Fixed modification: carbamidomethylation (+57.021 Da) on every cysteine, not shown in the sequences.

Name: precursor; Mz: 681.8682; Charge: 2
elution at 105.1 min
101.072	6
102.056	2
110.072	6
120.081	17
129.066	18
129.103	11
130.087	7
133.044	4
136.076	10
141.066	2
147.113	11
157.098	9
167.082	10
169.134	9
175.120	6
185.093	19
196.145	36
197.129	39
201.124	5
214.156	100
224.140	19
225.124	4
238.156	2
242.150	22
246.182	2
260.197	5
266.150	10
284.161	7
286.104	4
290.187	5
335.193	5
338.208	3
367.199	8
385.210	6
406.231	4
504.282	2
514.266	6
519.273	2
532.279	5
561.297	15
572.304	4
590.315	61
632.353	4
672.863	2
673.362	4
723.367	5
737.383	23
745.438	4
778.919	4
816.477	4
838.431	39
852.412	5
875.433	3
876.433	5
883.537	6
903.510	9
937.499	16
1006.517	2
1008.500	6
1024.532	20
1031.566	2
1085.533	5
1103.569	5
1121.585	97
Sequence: QIPSVTFPSASTK
ID confidence: secure
Modified residues: none; Elemental formula: C61H99N15O20; Monoisotopic mass: 1361.7191 Da; Explained intensity: 70%; Measured neutral mass: 1361.722 Da; Order not fixed by the main ion series: Q1-I2, P8-S9, S11-T12
Peak labels:
101.072	6 a1
102.056	2 unassigned
110.072	6 unassigned
120.081	17 immonium F
129.066	18 unassigned
129.103	11 y1-H2O
130.087	7 y1-NH3
133.044	4 unassigned
136.076	10 unassigned
141.066	2 unassigned
147.113	11 y1
157.098	9 int(PS-CO)
167.082	10 int(PS-H2O)
169.134	9 unassigned
175.120	6 unassigned
185.093	19 int(PS)
196.145	36 unassigned
197.129	39 unassigned
201.124	5 int(VT)
214.156	100 a2
224.140	19 b2-H2O
225.124	4 b2-NH3
238.156	2 unassigned
242.150	22 b2
246.182	2 unassigned
260.197	5 unassigned
266.150	10 int(PSV-H2O)
284.161	7 int(PSV)
286.104	4 unassigned
290.187	5 unassigned
335.193	5 y3
338.208	3 unassigned
367.199	8 unassigned
385.210	6 int(PSVT)
406.231	4 y4
504.282	2 unassigned
514.266	6 unassigned
519.273	2 unassigned
532.279	5 int(PSVTF)
561.297	15 y11++
572.304	4 y6-H2O
590.315	61 y6
632.353	4 unassigned
672.863	2 parent-H2O++
673.362	4 unassigned
723.367	5 unassigned
737.383	23 y7
745.438	4 unassigned
778.919	4 unassigned
816.477	4 unassigned
838.431	39 y8
852.412	5 unassigned
875.433	3 unassigned
876.433	5 unassigned
883.537	6 unassigned
903.510	9 unassigned
937.499	16 y9
1006.517	2 y10-H2O
1008.500	6 unassigned
1024.532	20 y10
1031.566	2 unassigned
1085.533	5 unassigned
1103.569	5 y11-H2O
1121.585	97 y11
Probable second peptide in the scan: GDCQSALLALCR, charge 2, m/z 682.33; its peaks: 175.120 [y1] | 519.273 [y4] | 632.353 [y5] | 745.438 [y6] | 816.477 [y7] | 903.510 [y8] | 1031.566 [y9]

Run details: Biological source: Homo sapiens. Recorded for this sample: material: stimulated saliva; extract: LysC and trypsin digest; method: nano-LC C18 reversed phase, Q Exactive HF, top12 DDA HCD. Fragmentation: HCD.